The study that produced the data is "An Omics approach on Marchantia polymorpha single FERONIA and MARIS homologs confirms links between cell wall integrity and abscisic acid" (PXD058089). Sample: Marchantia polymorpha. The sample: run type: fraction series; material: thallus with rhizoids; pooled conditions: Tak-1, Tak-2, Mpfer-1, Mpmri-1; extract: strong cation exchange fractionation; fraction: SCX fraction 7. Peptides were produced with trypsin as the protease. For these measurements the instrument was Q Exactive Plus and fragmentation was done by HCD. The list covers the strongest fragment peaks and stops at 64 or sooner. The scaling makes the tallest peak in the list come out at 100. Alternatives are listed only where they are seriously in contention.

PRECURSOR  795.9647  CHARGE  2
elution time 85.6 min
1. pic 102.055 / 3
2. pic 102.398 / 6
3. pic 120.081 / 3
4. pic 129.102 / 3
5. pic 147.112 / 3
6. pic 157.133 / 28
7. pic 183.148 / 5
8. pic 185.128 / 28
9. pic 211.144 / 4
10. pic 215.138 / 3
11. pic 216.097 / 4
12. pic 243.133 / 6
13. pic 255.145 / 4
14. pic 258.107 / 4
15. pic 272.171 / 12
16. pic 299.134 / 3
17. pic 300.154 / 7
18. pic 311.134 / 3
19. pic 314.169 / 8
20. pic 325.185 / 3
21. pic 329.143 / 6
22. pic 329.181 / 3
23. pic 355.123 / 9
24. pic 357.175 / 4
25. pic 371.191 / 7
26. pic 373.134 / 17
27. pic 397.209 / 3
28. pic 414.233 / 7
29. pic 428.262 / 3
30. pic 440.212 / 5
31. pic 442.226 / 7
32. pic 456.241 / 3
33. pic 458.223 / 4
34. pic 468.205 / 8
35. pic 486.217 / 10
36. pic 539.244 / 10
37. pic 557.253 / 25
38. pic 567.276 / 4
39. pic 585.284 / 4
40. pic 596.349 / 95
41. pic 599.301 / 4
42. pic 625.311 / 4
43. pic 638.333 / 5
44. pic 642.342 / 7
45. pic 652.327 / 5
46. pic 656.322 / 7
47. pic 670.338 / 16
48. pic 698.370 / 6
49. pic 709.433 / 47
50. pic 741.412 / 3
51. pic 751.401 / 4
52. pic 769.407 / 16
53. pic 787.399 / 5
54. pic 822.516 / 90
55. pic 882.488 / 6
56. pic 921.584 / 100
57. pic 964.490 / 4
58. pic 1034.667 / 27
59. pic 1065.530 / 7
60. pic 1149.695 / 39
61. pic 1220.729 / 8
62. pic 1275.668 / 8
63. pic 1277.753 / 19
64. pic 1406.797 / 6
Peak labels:
272.171	y2
428.262	y4
596.349	y6
709.433	y7
822.516	y8
921.584	y9
1034.667	y10
1149.695	y11
1220.729	y12
1277.753	y13
1406.797	y14
185.128	b2
314.169	b3
371.191	b4
442.226	b5
557.253	b6
670.338	b7
769.407	b8
882.488	b9
255.145	y2-NH3
539.244	b6-H2O
652.327	b7-H2O
751.401	b8-H2O
157.133	a2
414.233	a5
642.342	a7
741.412	a8
183.148	internal IP-CO
211.144	internal IP
215.138	internal LE-CO
243.133	internal LE
258.107	internal EGA
300.154	internal LEG
325.185	internal PAGV
357.175	internal GADI
373.134	internal EGAD
102.055	E immonium
Proposed peptide: ALEGADIVIIPAGVPR
Certainty: 50%
Other contenders: ALEGADLVIIPAGVPR, probability 50%
I/L variants: identical fragment masses.